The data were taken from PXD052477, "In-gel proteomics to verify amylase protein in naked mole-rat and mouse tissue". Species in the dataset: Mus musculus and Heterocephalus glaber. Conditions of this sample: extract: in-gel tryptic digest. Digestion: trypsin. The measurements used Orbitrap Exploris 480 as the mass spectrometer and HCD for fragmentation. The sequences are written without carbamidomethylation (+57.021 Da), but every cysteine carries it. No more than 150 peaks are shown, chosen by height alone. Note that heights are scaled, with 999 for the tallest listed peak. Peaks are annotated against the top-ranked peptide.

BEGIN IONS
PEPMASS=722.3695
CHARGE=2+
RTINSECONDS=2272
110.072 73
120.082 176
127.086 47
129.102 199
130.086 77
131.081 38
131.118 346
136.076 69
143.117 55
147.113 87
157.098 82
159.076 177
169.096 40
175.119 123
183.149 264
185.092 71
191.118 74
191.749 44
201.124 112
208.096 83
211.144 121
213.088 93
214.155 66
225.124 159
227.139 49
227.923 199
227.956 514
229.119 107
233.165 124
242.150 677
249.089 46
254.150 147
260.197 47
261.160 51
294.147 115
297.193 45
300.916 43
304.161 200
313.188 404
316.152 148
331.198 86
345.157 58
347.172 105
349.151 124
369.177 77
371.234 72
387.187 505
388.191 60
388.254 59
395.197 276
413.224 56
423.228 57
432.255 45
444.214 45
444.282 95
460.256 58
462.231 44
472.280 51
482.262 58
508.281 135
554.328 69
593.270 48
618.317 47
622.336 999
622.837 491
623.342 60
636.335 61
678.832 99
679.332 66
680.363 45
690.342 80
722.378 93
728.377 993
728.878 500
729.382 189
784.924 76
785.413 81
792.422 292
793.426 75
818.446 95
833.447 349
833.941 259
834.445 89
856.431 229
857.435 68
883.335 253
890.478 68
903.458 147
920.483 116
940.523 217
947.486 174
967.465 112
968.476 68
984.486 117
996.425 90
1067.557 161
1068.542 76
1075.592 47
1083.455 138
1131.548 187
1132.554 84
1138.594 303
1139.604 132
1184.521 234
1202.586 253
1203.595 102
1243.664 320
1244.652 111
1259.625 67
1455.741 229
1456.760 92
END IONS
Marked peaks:
| m/z | ion |
|---|---|
| 147.11 | y1 |
| 294.15 | y2 |
| 395.20 | y3 |
| 508.28 | y4 |
| 636.34 | y5 |
| 856.43 | y7 |
| 984.49 | y8 |
| 1131.55 | y9 |
| 1202.59 | y10 |
| 242.15 | b2 |
| 313.19 | b3 |
| 460.26 | b4 |
| 129.10 | y1-H2O |
| 130.09 | y1-NH3 |
| 331.20 | y3-CH4SO |
| 444.28 | y4-CH4SO |
| 792.42 | y7-CH4SO |
| 920.48 | y8-CH4SO |
| 967.47 | y8-NH3 |
| 1067.56 | y9-CH4SO |
| 1138.59 | y10-CH4SO |
| 225.12 | b2-NH3 |
| 214.16 | a2 |
| 347.17 | internal QAF |
| 349.15 | internal QGY |
| 462.23 | internal GYQI |
| 120.08 | immonium F |
| 136.08 | immonium Y |
| 793.43 | y7-CH4SO 13C |
| 857.44 | y7 13C |
| 968.48 | y8-NH3 13C |
| 1132.55 | y9 13C |
| 1139.60 | y10-CH4SO 13C |
| 1203.60 | y10 13C |
ID: LQAFQGYQITM(+15.99)K (confidence 99%)
Elemental formula: C65H102N16O19S
Monoisotopic mass: 1442.7228 Da
Mass error: +1.1 ppm
Intensity explained: 31%
Bonds covered: 9 of 11
Measured neutral mass: 1442.724 Da
Stretches of unproven order: L1-Q2, G6-Y7